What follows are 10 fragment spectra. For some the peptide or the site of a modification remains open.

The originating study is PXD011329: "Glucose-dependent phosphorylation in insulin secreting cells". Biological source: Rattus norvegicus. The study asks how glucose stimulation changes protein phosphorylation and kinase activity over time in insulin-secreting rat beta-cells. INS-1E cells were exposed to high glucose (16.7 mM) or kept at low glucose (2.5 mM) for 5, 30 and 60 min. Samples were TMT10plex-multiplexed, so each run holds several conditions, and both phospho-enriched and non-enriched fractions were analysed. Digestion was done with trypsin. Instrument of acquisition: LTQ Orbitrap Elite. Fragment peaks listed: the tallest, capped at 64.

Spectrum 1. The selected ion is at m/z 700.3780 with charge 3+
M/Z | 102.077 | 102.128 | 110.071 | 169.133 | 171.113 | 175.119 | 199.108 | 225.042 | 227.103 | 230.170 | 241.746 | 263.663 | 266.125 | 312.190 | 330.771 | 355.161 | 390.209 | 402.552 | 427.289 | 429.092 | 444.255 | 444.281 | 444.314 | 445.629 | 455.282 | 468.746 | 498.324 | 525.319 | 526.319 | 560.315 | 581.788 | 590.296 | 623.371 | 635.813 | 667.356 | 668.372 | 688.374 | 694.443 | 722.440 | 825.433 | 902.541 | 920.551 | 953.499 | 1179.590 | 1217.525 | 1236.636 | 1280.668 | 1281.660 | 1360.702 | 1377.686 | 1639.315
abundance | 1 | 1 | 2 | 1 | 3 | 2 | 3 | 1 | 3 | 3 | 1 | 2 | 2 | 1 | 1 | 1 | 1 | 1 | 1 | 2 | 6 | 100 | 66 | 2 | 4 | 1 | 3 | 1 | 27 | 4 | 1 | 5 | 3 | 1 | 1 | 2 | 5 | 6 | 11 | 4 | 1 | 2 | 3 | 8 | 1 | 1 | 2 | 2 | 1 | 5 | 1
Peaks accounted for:
  110.071 H immonium
  175.119 y1
  230.170 whole tag
  355.161 internal-PEQ
  390.209 y3
  427.289 a3
  455.282 b3
  498.324 a4
  526.319 b4
  560.315 y5
  581.788 y10-NH3^2
  590.296 y10^2
  623.371 b5
  688.374 y6
  694.443 a6
  722.440 b6
  825.433 y7
  953.499 y8
  1179.590 y10
  1377.686 y12
Hits:
  (+229.16)-GPAAPVPTPEQHQAVNTR | firm
Elemental formula: C88[13C]4H148N27[15N]O28
Measured neutral mass: 2098.112 Da

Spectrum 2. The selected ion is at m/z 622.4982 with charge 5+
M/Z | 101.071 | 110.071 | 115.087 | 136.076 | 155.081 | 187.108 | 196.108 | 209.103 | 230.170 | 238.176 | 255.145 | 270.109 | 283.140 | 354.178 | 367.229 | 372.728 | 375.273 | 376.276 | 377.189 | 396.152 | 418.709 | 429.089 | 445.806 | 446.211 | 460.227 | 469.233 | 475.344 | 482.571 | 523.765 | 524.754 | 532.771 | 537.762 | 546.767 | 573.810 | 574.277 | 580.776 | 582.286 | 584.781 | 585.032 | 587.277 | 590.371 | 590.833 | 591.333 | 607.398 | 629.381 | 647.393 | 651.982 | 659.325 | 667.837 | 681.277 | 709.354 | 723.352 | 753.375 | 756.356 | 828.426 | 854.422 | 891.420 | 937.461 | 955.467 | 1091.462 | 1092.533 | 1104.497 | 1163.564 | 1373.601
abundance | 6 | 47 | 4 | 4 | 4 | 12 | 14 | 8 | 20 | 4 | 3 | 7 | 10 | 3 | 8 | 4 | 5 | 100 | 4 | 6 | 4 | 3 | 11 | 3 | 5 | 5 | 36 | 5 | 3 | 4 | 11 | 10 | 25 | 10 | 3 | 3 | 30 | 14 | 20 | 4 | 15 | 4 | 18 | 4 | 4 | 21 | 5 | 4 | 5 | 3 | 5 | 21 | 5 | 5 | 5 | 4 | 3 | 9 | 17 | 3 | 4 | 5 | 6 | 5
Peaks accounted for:
  101.071 Q immonium
  110.071 H immonium
  155.081 internal-PG
  209.103 internal-HA
  230.170 whole tag
  238.176 y2^2
  270.109 internal-PGD
  283.140 internal-PGQ
  354.178 internal-APGQ
  367.229 b1
  372.728 y5^2
  376.276 y1
  377.189 b4^2
  418.709 b5-H2O^2
  469.233 b6-H2O^2
  475.344 y2
  482.571 b11^3
  537.762 b7-H2O^2
  546.767 b7^2
  582.286 b8^2
  590.371 y3
  629.381 y4-H2O
  647.393 y4
  659.325 b10^2
  723.352 b11^2
  753.375 b4
  828.426 b13^2
  854.422 b5
  937.461 b6-H2O
  955.467 b6
  1092.533 b7
  1163.564 b8
Hits:
  (+229.16)-HQEETTHAPGQPLHC(+57.02)STGS(+79.97)PGDVK(+229.16) | fair
  (+229.16)-HQEETTHAPGQPLHC(+57.02)S(+79.97)TGSPGDVK(+229.16) | speculative
  (+229.16)-HQEETTHAPGQPLHC(+57.02)ST(+79.97)GSPGDVK(+229.16) | speculative
Localization is not certain.
Measured neutral mass: 3107.455 Da

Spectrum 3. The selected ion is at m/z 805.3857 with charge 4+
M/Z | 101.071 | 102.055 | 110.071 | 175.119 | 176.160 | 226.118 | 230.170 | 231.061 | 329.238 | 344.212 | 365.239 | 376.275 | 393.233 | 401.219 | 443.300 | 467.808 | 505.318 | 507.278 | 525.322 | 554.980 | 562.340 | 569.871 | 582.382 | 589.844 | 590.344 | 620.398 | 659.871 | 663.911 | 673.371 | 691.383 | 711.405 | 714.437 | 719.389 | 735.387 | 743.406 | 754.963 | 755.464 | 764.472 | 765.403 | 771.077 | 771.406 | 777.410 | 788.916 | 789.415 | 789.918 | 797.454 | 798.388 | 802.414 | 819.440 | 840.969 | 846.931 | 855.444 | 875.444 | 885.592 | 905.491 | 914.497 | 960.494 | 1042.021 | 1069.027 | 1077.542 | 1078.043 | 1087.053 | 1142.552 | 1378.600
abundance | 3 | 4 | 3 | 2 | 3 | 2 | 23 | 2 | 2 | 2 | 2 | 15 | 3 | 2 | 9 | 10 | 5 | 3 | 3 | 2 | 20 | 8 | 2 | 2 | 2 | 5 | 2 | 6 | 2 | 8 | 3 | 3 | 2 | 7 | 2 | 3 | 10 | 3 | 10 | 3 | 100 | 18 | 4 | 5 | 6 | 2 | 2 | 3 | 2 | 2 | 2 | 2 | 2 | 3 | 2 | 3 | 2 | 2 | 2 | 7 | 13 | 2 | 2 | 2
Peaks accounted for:
  101.071 Q immonium
  102.055 E immonium
  230.170 whole tag
  344.212 b1
  376.275 y1
  401.219 y5-H2O^2
  443.300 b4^2
  505.318 y2
  562.340 y3
  569.871 b7^2
  620.398 b8^2
  663.911 b9^2
  673.371 y4-H2O
  691.383 y4
  714.437 b10^2
  789.415 b11-NH3^2
  789.918 b11-NH3^2 13C
  802.414 y5-NH3
  819.440 y5
  846.931 b12-NH3^2
  855.444 b12^2
  885.592 b4
  914.497 b14-H3PO4^2
Hits:
  (+229.16)-NLAK(+229.16)PGVTSTS(+79.97)DSEEDDDQEGEK(+229.16) | fair
  (+229.16)-NLAK(+229.16)PGVTSTSDS(+79.97)EEDDDQEGEK(+229.16) | speculative
  (+229.16)-NLAK(+229.16)PGVTST(+79.97)SDSEEDDDQEGEK(+229.16) | speculative
Localization is not certain.
Measured neutral mass: 3217.514 Da

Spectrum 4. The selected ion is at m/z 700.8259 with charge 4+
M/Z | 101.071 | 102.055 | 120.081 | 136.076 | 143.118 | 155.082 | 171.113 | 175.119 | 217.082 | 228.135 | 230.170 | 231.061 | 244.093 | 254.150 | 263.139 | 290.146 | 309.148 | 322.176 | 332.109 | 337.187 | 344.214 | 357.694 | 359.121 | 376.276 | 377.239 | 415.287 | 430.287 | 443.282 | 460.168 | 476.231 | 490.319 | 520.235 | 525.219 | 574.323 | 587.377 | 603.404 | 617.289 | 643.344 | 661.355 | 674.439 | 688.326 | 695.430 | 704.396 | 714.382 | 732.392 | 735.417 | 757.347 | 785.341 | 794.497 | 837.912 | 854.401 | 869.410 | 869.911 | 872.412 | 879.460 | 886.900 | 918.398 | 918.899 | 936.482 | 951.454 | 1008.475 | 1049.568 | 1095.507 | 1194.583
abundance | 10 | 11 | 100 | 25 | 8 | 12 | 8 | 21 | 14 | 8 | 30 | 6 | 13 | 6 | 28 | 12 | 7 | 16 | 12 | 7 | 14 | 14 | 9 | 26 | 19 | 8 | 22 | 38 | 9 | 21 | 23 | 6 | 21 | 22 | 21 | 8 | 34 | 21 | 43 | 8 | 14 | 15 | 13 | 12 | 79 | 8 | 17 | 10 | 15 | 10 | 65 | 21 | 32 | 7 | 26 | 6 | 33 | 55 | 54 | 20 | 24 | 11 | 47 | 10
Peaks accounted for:
  101.071 Q immonium
  102.055 E immonium
  120.081 F immonium
  143.118 internal-GL-CO
  155.082 internal-GP
  171.113 internal-GL
  175.119 y1
  217.082 internal-TD
  228.135 internal-QV
  230.170 whole tag
  231.061 internal-DD
  244.093 internal-DQ
  290.146 y2
  309.148 y5^2
  332.109 internal-TDD
  344.214 b1
  359.121 internal-DDQ
  415.287 a2
  443.282 b2
  460.168 internal-TDDQ
  476.231 y9-H3PO4^2
  520.235 y4
  525.219 y9^2
  574.323 b3
  617.289 y5
  643.344 b4-H2O
  661.355 b4
  688.326 y6
  704.396 a5
  714.382 b5-H2O
  732.392 b5
  757.347 y7-H3PO4
  854.401 y8-H3PO4
  879.460 b6
  936.482 b7
  951.454 y9-H3PO4
  1008.475 y10-H3PO4
  1049.568 b8
  1095.507 y11-H3PO4
  1194.583 y12-H3PO4
Hits:
  (+229.16)-NVMSAFGLTDDQVSGPPS(+79.97)APTEDR | firm
Elemental formula: C112[13C]4H184N30[15N]O45PS
Measured neutral mass: 2799.274 Da

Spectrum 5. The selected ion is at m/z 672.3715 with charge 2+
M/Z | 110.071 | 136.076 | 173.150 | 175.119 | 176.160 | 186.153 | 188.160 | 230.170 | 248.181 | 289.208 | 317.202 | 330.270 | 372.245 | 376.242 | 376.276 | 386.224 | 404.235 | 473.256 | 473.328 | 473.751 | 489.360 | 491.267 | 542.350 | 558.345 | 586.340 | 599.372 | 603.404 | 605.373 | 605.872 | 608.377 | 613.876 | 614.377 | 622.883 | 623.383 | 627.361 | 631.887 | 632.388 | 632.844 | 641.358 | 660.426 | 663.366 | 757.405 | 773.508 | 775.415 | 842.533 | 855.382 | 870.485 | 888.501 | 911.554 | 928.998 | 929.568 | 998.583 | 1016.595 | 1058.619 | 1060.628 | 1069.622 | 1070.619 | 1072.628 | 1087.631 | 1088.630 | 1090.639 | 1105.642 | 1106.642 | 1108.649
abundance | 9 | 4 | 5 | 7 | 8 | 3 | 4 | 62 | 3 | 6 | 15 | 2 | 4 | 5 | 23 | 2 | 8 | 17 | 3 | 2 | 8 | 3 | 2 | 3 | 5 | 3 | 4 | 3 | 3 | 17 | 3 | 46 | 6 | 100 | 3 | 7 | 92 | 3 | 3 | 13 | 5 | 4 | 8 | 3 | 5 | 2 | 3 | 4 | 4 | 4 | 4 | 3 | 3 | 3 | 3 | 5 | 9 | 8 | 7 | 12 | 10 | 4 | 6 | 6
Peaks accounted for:
  230.170 whole tag
  289.208 a1
  317.202 b1
  376.242 a2
  376.276 y1
  386.224 b2-H2O
  404.235 b2
  473.256 b3-H3PO4
  489.360 y2
  586.340 b4-H3PO4
  603.404 y3
  623.383 precursor-H3PO4^2
  660.426 y4
  663.366 precursor-H2O^2
  757.405 b6-H3PO4
  773.508 y5
  842.533 y6-H3PO4
  855.382 b6
  870.485 b7-H3PO4
  929.568 y7-H3PO4
Hits:
  (+229.16)-SSS(+79.97)LGNLK(+229.16) | firm
Elemental formula: C49[13C]8H101N12[15N]2O20P
Measured neutral mass: 1342.728 Da

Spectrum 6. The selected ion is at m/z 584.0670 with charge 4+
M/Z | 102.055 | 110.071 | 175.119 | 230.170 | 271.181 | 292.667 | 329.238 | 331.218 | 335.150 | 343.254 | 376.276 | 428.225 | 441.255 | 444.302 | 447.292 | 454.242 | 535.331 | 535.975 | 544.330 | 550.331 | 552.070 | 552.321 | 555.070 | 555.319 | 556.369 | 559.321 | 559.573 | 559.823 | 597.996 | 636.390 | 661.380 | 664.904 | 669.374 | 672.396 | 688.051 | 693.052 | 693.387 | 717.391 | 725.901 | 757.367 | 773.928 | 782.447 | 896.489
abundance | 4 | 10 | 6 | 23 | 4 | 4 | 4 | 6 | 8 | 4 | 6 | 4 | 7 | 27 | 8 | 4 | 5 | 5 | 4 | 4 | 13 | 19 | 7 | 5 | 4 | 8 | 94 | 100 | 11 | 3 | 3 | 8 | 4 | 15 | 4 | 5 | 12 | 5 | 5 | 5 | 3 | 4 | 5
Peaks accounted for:
  102.055 E immonium
  175.119 y1
  230.170 whole tag
  292.667 y5-H3PO4^2
  331.218 b1
  428.225 y4-H3PO4
  444.302 b2
  454.242 y8-H3PO4^2
  544.330 internal-EGK(+229.16)
  559.573 precursor-H3PO4^4
  559.823 precursor-H3PO4^4 13C
  661.380 y10-H3PO4^2
  664.904 b8^2
  672.396 b4
  725.901 y11-H3PO4^2
  782.447 y12-H3PO4^2
  896.489 y14-H3PO4^2
Hits:
  (+229.16)-TLPMLEGK(+229.16)PPERPS(+79.97)SR | tentative
  (+229.16)-TLPMLEGK(+229.16)PPERPSS(+79.97)R | tentative
Localization is not certain.
Measured neutral mass: 2332.239 Da

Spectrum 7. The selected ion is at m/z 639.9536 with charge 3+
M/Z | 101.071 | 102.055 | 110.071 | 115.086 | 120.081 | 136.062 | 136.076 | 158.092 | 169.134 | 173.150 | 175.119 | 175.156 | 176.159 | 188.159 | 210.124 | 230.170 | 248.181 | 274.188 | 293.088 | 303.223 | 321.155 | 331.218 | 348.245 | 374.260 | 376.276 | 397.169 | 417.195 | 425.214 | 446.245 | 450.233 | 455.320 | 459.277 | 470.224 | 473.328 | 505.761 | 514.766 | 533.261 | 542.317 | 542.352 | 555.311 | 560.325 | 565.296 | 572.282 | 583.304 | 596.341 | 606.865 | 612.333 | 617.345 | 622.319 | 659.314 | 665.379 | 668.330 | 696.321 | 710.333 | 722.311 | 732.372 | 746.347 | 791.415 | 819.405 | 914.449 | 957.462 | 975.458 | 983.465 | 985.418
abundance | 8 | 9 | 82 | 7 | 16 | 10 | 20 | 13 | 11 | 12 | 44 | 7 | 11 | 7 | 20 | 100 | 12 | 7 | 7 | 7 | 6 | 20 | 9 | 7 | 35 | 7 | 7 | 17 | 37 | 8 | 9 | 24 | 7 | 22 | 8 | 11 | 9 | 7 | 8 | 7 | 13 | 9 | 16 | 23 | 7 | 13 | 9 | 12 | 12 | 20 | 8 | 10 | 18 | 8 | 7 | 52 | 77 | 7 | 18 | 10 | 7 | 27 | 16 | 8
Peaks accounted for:
  101.071 Q immonium
  120.081 F immonium
  136.076 Y immonium
  158.092 y1-NH3
  175.119 y1
  230.170 whole tag
  303.223 a1
  321.155 y2-NH3
  331.218 b1
  425.214 y3
  459.277 b2
  542.317 b3-H2O
  560.325 b3
  572.282 y4
  617.345 b4
  659.314 y5
  732.372 b5
  746.347 y6
  791.415 a6
  819.405 b6
  975.458 b8-H3PO4
Hits:
  (+229.16)-TQTGDSSS(+79.97)VSSFSYR | fair
  (+229.16)-TQTGDSS(+79.97)SVSSFSYR | speculative
Localization is not certain.
Measured neutral mass: 1916.839 Da

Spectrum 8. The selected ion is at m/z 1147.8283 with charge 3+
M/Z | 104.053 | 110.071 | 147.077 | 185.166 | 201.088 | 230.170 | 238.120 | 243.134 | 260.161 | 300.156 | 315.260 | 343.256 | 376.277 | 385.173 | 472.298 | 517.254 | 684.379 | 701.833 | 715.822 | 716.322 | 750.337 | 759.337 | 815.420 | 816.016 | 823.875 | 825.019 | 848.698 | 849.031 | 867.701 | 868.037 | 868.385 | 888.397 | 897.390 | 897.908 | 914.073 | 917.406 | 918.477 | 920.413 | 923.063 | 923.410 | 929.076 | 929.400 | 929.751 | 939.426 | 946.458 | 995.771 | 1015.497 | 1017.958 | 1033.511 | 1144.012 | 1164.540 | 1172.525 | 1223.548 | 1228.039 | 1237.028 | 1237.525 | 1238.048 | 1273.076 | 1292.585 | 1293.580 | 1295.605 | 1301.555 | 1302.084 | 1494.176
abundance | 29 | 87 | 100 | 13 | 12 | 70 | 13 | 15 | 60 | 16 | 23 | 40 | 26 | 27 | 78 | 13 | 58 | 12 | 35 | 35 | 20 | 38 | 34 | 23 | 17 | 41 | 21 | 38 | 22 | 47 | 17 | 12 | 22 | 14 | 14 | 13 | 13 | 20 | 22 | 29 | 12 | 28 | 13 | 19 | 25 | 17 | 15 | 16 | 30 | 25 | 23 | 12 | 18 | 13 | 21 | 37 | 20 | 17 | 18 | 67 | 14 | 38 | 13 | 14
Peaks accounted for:
  104.053 M immonium
  110.071 H immonium
  147.077 y1
  201.088 internal-EA
  230.170 whole tag
  243.134 y2-NH3
  260.161 y2
  300.156 internal-AEV
  315.260 a1
  343.256 b1
  385.173 internal-PSAE
  472.298 b2
  684.379 b4
  715.822 b10^2
  716.322 b10^2 13C
  750.337 b11-H2O^2
  759.337 b11^2
  815.420 b5
  823.875 b12-H2O^2
  888.397 b13-H2O^2
  897.390 b13^2
  946.458 b6
  1164.540 b8
  1237.028 b20-H3PO4^2
  1237.525 b20-H3PO4^2 13C
  1292.585 y13-NH3
  1293.580 b9
Hits:
  (+229.16)-IEPDMMSMEHSFETAS(+79.97)HDGEAGPSAEVLQ | tentative
  (+229.16)-IEPDMMSMEHSFET(+79.97)ASHDGEAGPSAEVLQ | speculative
  (+229.16)-IEPDMMSMEHS(+79.97)FETASHDGEAGPSAEVLQ | speculative
  (+229.16)-IEPDMMSMEHSFETASHDGEAGPS(+79.97)AEVLQ | speculative
Localization is not certain.
Measured neutral mass: 3440.463 Da

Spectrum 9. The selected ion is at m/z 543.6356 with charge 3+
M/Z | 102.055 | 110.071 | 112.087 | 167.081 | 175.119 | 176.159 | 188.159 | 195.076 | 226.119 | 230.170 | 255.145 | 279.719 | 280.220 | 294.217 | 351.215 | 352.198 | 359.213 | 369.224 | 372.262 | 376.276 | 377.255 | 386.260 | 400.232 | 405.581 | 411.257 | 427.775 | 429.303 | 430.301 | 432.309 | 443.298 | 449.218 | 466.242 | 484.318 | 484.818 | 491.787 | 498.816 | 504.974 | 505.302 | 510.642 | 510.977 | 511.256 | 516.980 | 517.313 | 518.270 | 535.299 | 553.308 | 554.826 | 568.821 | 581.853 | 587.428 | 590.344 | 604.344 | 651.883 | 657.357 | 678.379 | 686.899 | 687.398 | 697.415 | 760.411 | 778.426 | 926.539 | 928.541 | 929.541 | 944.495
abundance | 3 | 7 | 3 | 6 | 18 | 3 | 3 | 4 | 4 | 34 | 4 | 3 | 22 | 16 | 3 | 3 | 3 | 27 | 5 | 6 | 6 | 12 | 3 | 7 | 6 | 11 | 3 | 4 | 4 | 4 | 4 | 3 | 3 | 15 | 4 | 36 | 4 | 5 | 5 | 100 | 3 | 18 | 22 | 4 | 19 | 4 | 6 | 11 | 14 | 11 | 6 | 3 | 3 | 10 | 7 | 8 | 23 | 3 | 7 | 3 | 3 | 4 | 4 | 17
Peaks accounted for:
  112.087 R-NH3 immonium
  175.119 y1
  226.119 internal-PQ
  230.170 whole tag
  255.145 y2-NH3
  294.217 b1^2
  351.215 y3-H2O
  352.198 y3-NH3
  369.224 y3
  377.255 b3-H2O^2
  386.260 b3^2
  498.816 b5^2
  510.977 precursor-H3PO4^3
  535.299 y5-H3PO4
  581.853 b7-H3PO4^2
  587.428 b1
  760.411 y7-H3PO4
  944.495 y9-H3PO4
Hits:
  (+229.16)-K(+229.16)PSPQPS(+79.97)PPR | good
Elemental formula: C64[13C]8H120N17[15N]2O21P
Measured neutral mass: 1627.885 Da

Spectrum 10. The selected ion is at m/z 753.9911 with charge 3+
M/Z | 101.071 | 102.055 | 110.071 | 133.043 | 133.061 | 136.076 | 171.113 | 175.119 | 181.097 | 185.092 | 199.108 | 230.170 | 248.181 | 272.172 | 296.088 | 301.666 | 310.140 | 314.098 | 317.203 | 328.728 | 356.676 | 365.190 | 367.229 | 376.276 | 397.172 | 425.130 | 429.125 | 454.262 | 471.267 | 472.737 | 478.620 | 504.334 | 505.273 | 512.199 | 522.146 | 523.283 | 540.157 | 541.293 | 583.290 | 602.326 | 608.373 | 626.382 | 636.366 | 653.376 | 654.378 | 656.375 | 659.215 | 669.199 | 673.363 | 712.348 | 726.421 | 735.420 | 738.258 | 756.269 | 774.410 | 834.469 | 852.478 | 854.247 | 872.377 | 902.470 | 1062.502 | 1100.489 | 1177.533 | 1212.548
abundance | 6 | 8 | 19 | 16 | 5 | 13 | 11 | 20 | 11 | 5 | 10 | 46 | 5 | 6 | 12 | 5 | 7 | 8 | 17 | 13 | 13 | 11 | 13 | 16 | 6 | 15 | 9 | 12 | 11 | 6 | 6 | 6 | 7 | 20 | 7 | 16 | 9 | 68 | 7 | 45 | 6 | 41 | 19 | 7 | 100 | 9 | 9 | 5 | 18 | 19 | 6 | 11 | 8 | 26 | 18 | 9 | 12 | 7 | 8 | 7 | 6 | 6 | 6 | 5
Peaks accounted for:
  101.071 Q immonium
  133.043 C(cam) immonium
  175.119 y1
  230.170 whole tag
  301.666 y6^2
  317.203 b1
  505.273 y5
  602.326 y6
  673.363 y7
  712.348 b5-H3PO4
  774.410 y8
  872.377 b6-H3PO4
  902.470 y9
  1062.502 y10
  1100.489 b8-H3PO4
  1177.533 y11
Hits:
  (+229.16)-SPS(+79.97)NDC(+57.02)LDC(+57.02)QTAPSSGVR | fair
  (+229.16)-S(+79.97)PSNDC(+57.02)LDC(+57.02)QTAPSSGVR | speculative
Localization is not certain.
Measured neutral mass: 2258.951 Da